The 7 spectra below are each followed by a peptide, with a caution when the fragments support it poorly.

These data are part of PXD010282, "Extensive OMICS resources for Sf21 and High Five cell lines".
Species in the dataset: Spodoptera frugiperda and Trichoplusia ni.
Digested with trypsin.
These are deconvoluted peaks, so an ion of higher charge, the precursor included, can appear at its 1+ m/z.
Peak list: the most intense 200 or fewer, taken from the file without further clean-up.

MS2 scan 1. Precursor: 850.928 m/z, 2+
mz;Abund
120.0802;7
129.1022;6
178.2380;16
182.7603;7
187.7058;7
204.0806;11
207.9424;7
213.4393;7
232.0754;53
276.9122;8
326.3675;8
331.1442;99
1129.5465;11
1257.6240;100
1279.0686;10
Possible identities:
* C(+57.02)AVLPFAYANSFVNK, uncertain
Labelled peaks:
imm F: 120.08
y1-H2O: 129.10
a2: 204.08
b2: 232.08
b3: 331.14
y11: 1257.62

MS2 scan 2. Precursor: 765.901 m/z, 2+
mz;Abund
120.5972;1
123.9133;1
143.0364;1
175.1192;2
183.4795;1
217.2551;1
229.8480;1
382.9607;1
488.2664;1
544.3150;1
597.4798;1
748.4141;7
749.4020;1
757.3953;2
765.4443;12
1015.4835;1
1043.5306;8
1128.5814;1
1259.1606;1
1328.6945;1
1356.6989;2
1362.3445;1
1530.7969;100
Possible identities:
* LSMRPTAEELVER, probable
Order not shown by the fragments: L1-R4, P5-A7, V11-E12
Labelled peaks:
y1: 175.12
b4: 488.27
b7: 757.40
b9: 1015.48
y9: 1043.53
b10: 1128.58
a12: 1328.69
b12: 1356.70
precursor: 1530.80

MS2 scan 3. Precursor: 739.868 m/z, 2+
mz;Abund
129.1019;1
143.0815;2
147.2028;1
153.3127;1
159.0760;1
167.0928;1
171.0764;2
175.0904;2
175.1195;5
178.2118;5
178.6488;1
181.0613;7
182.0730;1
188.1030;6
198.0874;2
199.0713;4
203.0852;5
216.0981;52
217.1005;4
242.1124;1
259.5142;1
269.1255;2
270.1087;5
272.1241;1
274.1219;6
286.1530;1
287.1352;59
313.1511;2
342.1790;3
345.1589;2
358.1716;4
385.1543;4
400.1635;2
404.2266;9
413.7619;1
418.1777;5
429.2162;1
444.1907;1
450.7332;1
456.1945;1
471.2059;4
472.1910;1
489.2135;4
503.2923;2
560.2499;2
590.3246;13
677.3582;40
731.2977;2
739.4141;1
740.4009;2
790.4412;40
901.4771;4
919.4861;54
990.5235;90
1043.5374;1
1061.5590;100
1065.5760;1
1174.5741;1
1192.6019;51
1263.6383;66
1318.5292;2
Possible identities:
* SQAMAAELSSVTQR, secure
Order not shown by the fragments: S1-Q2, T12-Q13
Labelled peaks:
internal-AA: 143.08
internal-AM-CO: 175.09
y1: 175.12
a2: 188.10
b2-H2O: 198.09
b2-NH3: 199.07
internal-AM: 203.09
b2: 216.10
b2 13C: 217.10
b3-H2O: 269.13
b3-NH3: 270.11
internal-AAE: 272.12
internal-AMA: 274.12
y2-NH3: 286.15
b3: 287.14
internal-AMAA: 345.16
b4-H2O: 400.16
y3: 404.23
b4: 418.18
b5-H2O: 471.21
b5-NH3: 472.19
b5: 489.21
y4: 503.29
b6: 560.25
y5: 590.32
y6: 677.36
y7: 790.44
y8-H2O: 901.48
y8: 919.49
y9: 990.52
y10: 1061.56
y11: 1192.60
y12: 1263.64

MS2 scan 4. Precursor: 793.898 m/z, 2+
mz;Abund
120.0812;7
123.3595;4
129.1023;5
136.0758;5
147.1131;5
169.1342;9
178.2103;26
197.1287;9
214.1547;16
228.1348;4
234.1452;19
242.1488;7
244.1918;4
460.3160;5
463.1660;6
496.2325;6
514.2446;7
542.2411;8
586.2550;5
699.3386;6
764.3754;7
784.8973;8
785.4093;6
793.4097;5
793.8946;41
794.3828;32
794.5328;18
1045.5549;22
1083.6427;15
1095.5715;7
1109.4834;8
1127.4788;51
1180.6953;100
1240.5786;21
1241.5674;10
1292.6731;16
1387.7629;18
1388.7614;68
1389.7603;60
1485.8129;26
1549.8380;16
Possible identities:
* EAGFHPDIMEIISK, probable
Order not shown by the fragments: E1-H5, P6-E10
Labelled peaks:
imm F: 120.08
y1-H2O: 129.10
y1: 147.11
y2: 234.15
y4: 460.32
a5: 514.24
b5: 542.24
internal-PDIME: 586.26
internal-PDIMEI: 699.34
precursor-H2O++: 784.90
precursor++: 793.89
y9: 1045.55
b10-H2O: 1109.48
b10: 1127.48
b11: 1240.58

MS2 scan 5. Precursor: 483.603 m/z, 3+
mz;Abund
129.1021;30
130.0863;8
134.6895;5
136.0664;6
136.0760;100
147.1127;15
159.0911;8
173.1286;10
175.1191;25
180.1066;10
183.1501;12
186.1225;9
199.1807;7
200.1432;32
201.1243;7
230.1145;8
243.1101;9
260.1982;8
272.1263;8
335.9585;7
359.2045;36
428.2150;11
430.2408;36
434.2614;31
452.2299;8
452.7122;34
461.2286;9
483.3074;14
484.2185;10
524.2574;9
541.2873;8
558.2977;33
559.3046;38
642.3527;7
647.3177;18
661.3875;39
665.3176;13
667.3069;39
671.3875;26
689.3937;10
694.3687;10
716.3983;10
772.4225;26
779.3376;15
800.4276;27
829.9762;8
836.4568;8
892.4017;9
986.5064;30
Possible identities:
* KETSLTQNLSSLK, probable
Order not shown by the fragments: K1-L5, T6-Q7, N8-L9
Labelled peaks:
y1-H2O: 129.10
y1-NH3: 130.09
y1: 147.11
y2: 260.20
b4-H2O: 428.22
y4: 434.26
b5: 559.30
b6-H2O: 642.35
y6: 661.39
y7-NH3: 772.42

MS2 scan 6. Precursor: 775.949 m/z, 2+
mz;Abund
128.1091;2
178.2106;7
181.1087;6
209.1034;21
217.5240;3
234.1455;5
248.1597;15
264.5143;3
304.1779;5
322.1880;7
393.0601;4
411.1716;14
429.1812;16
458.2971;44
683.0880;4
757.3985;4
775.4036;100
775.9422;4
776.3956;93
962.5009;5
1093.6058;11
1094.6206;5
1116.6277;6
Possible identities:
* HAILATNTSAIPITK, probable
Order not shown by the fragments: H1-A2, A5-I11, P12-I13, T14-K15
Labelled peaks:
a2: 181.11
b2: 209.10
y2: 248.16
b3-H2O: 304.18
b3: 322.19
y4: 458.30
b10-H2O: 962.50
b11: 1093.61
y11: 1116.63

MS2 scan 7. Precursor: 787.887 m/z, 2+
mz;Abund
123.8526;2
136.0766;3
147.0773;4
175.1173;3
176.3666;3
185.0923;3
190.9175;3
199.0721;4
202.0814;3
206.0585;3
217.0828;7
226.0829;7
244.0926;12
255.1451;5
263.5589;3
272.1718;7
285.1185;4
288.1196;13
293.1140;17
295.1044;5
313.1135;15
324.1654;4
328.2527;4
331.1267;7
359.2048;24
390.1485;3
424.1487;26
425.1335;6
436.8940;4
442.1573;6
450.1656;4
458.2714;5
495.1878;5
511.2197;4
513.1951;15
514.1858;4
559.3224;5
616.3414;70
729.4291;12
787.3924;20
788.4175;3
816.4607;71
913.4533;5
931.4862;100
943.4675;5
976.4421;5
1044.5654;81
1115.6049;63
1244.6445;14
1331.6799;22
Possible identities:
* ENSEALDSIGTVSPR, secure
Order not shown by the fragments: E1-N2
Labelled peaks:
y1: 175.12
internal-SP: 185.09
internal-SE-H2O: 199.07
internal-NS: 202.08
internal-SE: 217.08
b2-H2O: 226.08
b2: 244.09
y2-NH3: 255.15
y2: 272.17
internal-SEA: 288.12
b3-H2O: 313.11
b3: 331.13
y3: 359.20
b4-H2O: 442.16
y4: 458.27
b5-H2O: 513.20
b5-NH3: 514.19
y5: 559.32
y6: 616.34
y7: 729.43
y8: 816.46
y9: 931.49
y10: 1044.57
y11: 1115.60
y12: 1244.64
y13: 1331.68